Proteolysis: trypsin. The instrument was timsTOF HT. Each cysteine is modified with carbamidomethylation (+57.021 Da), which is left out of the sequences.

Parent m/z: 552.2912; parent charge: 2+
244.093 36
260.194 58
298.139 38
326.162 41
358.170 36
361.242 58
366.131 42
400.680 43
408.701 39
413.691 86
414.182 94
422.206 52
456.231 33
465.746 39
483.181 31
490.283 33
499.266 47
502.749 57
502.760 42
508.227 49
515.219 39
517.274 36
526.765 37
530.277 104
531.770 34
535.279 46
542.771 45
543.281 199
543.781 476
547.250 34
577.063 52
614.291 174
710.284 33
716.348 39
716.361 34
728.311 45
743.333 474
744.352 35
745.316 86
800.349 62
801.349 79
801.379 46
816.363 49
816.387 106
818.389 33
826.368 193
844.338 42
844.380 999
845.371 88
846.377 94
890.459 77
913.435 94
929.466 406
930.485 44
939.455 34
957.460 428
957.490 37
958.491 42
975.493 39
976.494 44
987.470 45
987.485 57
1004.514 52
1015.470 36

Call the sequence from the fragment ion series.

The precursor at m/z 552.2912 with charge 2+ has a neutral mass of 1102.568 Da.

y ions, from the C-terminus, starting at water plus a proton (19.018):
y2 260.194: +241.176 = a gap that could be K + L/I
y3 361.242: +101.048 = T
y4 490.283: +129.041 = E
y 890.459: +400.176 = a gap of unknown composition
y 1004.514: +114.055 = N
Gap from the last y ion to MH+: 99.06 = V

b ladder (N-terminus first), start = proton (1.007):
b 499.266: +498.259 = a gap of unknown composition
b 614.291: +115.025 = D
b 743.333: +129.042 = E
b 844.380: +101.047 = T
b 957.460: +113.080 = L/I
Subtracting water and the last b ion from MH+: 128.10 = K

The complement of y 890.459 lies 285.14 from b 499.266: a gap that could be E + R, or V + W

Sequence with mass gaps: VN(285.14 Da)DETLK. Mass does not tell L from I, so L stands for either.

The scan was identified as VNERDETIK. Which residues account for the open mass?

The gap of 285.14 is ER, calculated 285.144.
Calculated mass 1102.562 Da; observed 1102.568 Da.

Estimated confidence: secure, 99%
Matched peaks: 244.093: int. NE | 260.194: y2 | 361.242: y3 | 413.691: b7-H2O++ | 414.182: b7-NH3++ | 490.283: y4 | 499.266: b4 | 502.749: y8++ | 515.219: int. NERD | 543.281: p-H2O++ | 543.781: p-NH3++ | 614.291: b5 | 743.333: b6 | 816.387: a7 | 826.368: b7-H2O | 844.380: b7 | 890.459: y7 | 929.466: a8 | 939.455: b8-H2O | 957.460: b8 | 987.470: y8-NH3 | 1004.514: y8